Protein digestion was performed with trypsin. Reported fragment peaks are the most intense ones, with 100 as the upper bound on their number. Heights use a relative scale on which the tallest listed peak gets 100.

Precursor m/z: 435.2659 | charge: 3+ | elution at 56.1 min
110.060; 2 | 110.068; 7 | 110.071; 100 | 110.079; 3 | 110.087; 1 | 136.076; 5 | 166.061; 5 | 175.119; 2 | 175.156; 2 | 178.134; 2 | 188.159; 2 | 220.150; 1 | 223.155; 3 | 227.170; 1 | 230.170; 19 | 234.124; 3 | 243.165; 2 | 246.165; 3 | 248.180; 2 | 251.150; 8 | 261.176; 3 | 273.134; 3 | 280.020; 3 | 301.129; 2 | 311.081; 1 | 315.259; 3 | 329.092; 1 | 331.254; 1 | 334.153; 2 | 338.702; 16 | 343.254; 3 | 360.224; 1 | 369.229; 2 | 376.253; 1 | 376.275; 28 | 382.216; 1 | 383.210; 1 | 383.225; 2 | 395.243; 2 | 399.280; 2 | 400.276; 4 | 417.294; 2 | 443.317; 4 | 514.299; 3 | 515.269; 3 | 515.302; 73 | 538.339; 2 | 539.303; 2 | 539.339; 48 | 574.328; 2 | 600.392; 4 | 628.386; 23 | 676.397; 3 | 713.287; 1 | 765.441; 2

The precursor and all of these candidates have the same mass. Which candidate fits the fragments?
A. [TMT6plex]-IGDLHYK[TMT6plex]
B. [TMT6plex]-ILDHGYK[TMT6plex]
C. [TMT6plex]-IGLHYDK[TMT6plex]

Candidate A. Ion matches (b and y): 11 for A, 5 for B and 3 for C.

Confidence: 0.99
Annotation:
mz,ion
376.275,y1
539.339,y2
676.397,y3
338.702,y3^2+
395.243,y4^2+
343.254,b1
400.276,b2
515.302,b3
628.386,b4
765.441,b5
383.225,b5^2+
315.259,a1
600.392,a4
223.155,int. LH-28
251.150,int. LH
273.134,int. HY-28
301.129,int. HY
110.071,imm. H
136.076,imm. Y
230.170,cleaved tag